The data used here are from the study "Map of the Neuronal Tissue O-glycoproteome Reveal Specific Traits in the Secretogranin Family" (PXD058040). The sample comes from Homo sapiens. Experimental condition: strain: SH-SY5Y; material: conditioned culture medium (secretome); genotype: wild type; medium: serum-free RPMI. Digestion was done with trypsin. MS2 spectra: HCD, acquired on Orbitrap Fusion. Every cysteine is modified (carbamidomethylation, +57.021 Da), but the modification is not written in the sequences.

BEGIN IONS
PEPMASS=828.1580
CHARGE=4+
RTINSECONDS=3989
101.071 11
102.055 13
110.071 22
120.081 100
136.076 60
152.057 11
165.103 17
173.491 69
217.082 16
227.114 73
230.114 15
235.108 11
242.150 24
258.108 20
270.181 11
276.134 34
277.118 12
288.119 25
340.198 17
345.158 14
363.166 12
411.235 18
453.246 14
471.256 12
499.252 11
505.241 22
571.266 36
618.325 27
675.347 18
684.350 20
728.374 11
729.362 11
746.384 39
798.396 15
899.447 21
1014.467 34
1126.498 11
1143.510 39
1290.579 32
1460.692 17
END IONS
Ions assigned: Imm-Q 101.071; Imm-E 102.055; Imm-H 110.071; Imm-F 120.081; Imm-Y 136.076; int. SE 217.082; y(2) 227.114; int. SAA 230.114; int. AY 235.108; int. LQ 242.150; int. QE 258.108; int. LVG 270.181; b(2) 276.134; int. FE 277.118; int. EAS 288.119; y(3) 340.198; b(3)-H2O 345.158; b(3) 363.166; y(4) 411.235; b(5) 505.241; y(5) 571.266; b(6) 618.325; b(7) 675.347; y(6) 684.350; b(8)-H2O 728.374; b(8)-NH3 729.362; b(8) 746.384; y(7) 798.396; y(8) 899.447; y(9) 1014.467; y(10) 1143.510; y(11) 1290.579; y(13) 1460.692
Proposed sequence: FQSAAIGALQEASEAYLVGLFEDTNLCAIHA (confidence 99%)
Molecular formula: C147H225N37O48S
Monoisotopic mass: 3308.6023 Da
Cleavages seen: 17 of 30
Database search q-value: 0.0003
Species: Homo sapiens
Precursor neutral mass: 3308.603 Da